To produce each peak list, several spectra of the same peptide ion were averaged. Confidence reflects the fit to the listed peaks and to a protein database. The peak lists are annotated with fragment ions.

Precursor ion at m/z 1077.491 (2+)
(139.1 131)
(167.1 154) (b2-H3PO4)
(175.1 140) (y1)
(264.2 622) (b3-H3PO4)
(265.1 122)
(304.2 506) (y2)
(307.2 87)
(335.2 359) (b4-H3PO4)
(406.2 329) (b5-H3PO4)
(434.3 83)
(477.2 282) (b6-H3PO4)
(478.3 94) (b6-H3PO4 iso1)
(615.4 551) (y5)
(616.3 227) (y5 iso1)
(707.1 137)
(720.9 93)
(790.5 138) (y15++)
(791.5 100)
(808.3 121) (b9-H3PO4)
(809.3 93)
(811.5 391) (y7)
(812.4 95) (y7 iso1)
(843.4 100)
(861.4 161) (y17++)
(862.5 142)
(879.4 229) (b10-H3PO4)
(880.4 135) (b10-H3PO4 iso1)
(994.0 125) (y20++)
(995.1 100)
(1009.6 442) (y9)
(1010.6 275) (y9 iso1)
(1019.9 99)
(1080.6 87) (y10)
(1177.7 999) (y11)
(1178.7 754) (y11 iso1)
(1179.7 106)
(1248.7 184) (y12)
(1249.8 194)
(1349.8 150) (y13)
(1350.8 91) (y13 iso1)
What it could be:
* S[Phospho]PPAAADDTAPAPTPVPVDER: 99%
Modified residues: phosphorylation on S1 | Chemical formula: C89H141N24O36P | Cleavages seen: 12 of 20

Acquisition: The sample comes from Zea mays. Dissociation method: HCD. MS2 resolution: low (0.5 m/z tolerance).